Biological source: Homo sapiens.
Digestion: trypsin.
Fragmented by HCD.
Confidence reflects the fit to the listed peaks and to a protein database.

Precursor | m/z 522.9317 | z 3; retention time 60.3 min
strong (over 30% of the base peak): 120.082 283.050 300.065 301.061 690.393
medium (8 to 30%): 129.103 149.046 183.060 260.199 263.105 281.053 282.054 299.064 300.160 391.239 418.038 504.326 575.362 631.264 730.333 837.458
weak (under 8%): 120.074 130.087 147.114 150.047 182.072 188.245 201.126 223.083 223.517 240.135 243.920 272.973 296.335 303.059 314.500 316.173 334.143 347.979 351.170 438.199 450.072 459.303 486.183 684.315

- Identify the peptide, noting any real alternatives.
  [+42.0106]-KETDDVFDALMLK
Certainty: secure

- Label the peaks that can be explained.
  120.082 -> imm(F), 129.103 -> y1-H2O, 130.087 -> y1-NH3, 147.114 -> y1, 260.199 -> y2, 263.105 -> internal FD, 300.160 -> b2, 316.173 -> internal ALM, 334.143 -> internal FDA, 391.239 -> y3, 504.326 -> y4, 575.362 -> y5, 631.264 -> b5, 690.393 -> y6, 730.333 -> b6, 837.458 -> y7

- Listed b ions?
  b2, b5 and b6.